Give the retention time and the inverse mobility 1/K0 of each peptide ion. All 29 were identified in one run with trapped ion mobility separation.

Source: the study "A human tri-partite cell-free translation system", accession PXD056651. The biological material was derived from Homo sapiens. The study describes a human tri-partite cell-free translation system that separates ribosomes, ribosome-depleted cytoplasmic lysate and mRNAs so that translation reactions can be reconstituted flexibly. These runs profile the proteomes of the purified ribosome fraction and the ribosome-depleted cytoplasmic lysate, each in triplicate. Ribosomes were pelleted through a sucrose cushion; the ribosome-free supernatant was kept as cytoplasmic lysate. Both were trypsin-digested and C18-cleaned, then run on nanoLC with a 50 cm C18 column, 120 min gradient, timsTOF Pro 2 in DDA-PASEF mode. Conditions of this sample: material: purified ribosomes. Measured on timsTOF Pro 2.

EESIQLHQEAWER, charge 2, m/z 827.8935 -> 1/K0 1.020, RT 46.2 min
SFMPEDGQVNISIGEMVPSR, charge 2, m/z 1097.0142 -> 1/K0 1.203, RT 93.2 min
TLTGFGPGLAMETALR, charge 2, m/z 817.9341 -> 1/K0 1.056, RT 92.1 min
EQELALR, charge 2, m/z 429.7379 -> 1/K0 0.793, RT 31.6 min
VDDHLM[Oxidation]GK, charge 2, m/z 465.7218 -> 1/K0 0.805, RT 10.8 min
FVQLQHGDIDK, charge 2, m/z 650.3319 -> 1/K0 0.951, RT 34.8 min
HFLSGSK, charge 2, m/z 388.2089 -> 1/K0 0.750, RT 12.0 min
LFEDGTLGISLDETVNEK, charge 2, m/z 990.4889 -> 1/K0 1.145, RT 90.2 min
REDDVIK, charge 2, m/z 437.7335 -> 1/K0 0.813, RT 11.2 min
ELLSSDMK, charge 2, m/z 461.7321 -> 1/K0 0.802, RT 35.6 min
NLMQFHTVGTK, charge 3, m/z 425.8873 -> 1/K0 0.722, RT 44.1 min
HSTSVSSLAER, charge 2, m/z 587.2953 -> 1/K0 0.892, RT 18.4 min
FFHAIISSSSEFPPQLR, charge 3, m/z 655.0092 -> 1/K0 0.857, RT 81.9 min
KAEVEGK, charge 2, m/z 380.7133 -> 1/K0 0.726, RT 1.2 min
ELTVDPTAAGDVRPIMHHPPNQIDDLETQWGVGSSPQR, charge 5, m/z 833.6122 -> 1/K0 1.066, RT 80.3 min
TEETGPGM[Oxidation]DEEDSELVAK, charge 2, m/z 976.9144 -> 1/K0 1.109, RT 37.9 min
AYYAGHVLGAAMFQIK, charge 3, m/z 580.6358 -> 1/K0 0.872, RT 77.9 min
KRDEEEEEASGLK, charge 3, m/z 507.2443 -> 1/K0 0.789, RT 10.8 min
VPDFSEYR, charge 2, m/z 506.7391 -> 1/K0 0.831, RT 47.3 min
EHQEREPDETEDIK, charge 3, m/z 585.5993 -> 1/K0 0.805, RT 13.9 min
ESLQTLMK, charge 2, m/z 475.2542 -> 1/K0 0.821, RT 48.1 min
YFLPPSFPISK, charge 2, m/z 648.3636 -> 1/K0 0.943, RT 90.2 min
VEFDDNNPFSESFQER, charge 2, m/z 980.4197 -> 1/K0 1.112, RT 77.9 min
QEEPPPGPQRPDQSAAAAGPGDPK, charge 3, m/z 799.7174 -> 1/K0 0.921, RT 29.3 min
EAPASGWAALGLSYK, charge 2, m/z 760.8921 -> 1/K0 1.088, RT 81.4 min
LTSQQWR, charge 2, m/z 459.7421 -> 1/K0 0.768, RT 21.5 min
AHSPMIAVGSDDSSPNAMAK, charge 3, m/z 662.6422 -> 1/K0 0.874, RT 45.1 min
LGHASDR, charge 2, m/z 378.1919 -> 1/K0 0.729, RT 2.7 min
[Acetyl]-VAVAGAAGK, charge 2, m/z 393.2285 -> 1/K0 0.735, RT 20.1 min